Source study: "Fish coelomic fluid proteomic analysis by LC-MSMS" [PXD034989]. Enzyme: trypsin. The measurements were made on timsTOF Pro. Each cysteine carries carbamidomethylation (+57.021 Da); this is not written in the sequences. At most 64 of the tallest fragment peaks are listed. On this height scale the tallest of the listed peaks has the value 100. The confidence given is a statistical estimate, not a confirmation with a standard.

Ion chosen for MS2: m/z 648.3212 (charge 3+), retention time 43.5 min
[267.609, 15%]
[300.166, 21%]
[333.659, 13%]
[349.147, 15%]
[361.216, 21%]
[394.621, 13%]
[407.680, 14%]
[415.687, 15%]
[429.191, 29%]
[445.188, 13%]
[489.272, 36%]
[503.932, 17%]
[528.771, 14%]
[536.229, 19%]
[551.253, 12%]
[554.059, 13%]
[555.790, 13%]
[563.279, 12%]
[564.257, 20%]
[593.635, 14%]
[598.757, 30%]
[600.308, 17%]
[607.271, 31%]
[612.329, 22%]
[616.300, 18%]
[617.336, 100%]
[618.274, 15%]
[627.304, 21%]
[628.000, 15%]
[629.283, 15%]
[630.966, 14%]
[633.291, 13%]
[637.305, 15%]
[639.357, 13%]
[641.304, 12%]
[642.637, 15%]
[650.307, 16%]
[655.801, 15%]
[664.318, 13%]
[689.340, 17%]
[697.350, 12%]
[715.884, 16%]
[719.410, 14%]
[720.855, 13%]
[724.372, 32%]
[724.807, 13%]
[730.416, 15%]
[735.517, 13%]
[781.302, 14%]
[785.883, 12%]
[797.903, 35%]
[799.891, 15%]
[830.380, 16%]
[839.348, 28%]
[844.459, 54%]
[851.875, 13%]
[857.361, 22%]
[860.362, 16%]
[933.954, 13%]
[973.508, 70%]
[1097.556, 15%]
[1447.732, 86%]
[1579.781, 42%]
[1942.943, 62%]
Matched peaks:
- 300.17: y5-H2O++
- 349.15: b3+
- 361.22: y3+
- 429.19: b7++
- 489.27: y4+
- 598.76: b10-NH3++
- 600.31: y5-NH3+
- 607.27: b10++
- 612.33: y10++
- 617.34: y5+
- 642.64: precursor-NH3+++
- 724.37: y12++
- 730.42: y6+
- 797.90: y13++
- 839.35: b7-H2O+
- 844.46: y7+
- 857.36: b7+
- 973.51: y8+
- 1447.73: y12+
- 1942.94: precursor+
Possible identities:
- SNFFHSHLENLQQVSR - almost certain
Monoisotopic mass: 1941.9446 Da
Intensity explained: 53%
Bonds covered: 10 of 15
Neutral mass: 1941.942 Da
Order taken from the database: S1-F3, H5-S6, V14-R16